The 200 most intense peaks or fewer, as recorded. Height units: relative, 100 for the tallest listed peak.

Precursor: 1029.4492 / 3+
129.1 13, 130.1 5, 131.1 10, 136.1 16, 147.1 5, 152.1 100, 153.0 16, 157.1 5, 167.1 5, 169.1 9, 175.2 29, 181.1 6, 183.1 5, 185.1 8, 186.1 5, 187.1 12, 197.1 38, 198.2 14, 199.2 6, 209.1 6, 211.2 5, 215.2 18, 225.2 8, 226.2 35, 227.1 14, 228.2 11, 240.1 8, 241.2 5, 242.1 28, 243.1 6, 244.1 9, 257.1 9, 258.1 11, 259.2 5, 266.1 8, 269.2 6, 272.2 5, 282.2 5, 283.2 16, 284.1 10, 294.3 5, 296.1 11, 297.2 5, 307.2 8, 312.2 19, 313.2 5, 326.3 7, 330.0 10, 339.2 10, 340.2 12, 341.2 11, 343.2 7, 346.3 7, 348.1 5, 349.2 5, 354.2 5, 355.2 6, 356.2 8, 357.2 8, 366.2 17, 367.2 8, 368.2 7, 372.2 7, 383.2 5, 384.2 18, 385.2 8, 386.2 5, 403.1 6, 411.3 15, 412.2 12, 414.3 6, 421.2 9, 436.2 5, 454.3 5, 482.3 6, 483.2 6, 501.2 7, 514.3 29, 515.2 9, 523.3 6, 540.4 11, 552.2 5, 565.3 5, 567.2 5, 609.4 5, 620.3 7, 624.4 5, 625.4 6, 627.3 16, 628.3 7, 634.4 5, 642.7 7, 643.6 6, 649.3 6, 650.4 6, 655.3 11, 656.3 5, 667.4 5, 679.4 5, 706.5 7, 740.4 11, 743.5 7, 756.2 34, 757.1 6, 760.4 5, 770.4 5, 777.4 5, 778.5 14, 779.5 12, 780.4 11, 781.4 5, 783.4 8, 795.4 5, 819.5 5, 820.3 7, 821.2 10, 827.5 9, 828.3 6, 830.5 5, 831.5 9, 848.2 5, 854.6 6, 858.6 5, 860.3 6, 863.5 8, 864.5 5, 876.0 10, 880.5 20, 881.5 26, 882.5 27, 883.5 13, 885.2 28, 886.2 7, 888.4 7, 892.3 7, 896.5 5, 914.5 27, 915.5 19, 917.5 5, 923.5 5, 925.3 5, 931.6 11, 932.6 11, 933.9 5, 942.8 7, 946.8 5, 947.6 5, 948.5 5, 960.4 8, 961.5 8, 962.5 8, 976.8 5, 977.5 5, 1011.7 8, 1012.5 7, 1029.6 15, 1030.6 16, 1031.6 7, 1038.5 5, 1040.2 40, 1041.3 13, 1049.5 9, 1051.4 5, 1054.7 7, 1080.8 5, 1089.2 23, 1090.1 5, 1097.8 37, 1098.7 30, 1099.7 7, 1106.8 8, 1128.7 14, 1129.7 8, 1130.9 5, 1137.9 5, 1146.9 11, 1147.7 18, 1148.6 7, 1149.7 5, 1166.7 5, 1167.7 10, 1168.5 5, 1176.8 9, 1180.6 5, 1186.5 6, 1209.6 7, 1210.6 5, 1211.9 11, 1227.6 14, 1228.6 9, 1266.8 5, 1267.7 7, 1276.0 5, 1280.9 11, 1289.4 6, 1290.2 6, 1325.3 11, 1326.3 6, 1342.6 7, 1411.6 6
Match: LTVPQGT(+79.97)PSVQQDKSDES(+79.97)DSSLSEVHR
Confidence: 0.40
Next best: LTVPQGTPS(+79.97)VQQDKSDES(+79.97)DSSLSEVHR [0.40]; LTVPQGTPSVQQDKS(+79.97)DES(+79.97)DSSLSEVHR [0.10]
The doubt is over which residue is modified.
Protein match: Kinesin-like protein KIF21A (Kif21a, Q9QXL2)
Position in protein: 1292-1318
Taxon: Mus musculus
Observed mass: 3085.326 Da
Ion assignments under the best match: 175.2 is y1 +R, 312.2 is y2 +H, 540.4 is y4 +EV, 627.3 is y5 +S, 740.4 is y6 +L, 827.5 is y7 +S, 914.5 is y8 +S, 215.2 is b2 +LT, 777.4 is b7, 961.5 is b9 +PS, 881.5 is b16^2, 1227.6 is y11-H3PO4, 1342.6 is y12-H3PO4, 197.1 is b2-H2O, 296.1 is b3-H2O, 679.4 is b7-H3PO4, 863.5 is b9-H3PO4, 187.1 is a2, 411.3 is y3 or b4, 628.3 is y5 13C, 864.5 is b9-H3PO4 13C, 915.5 is y8 13C, 1228.6 is y11-H3PO4 13C

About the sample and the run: The sample analysed here came from Mus musculus. The measurements were made on Orbitrap Fusion Lumos. Expect fragment mass errors of up to 0.5 m/z.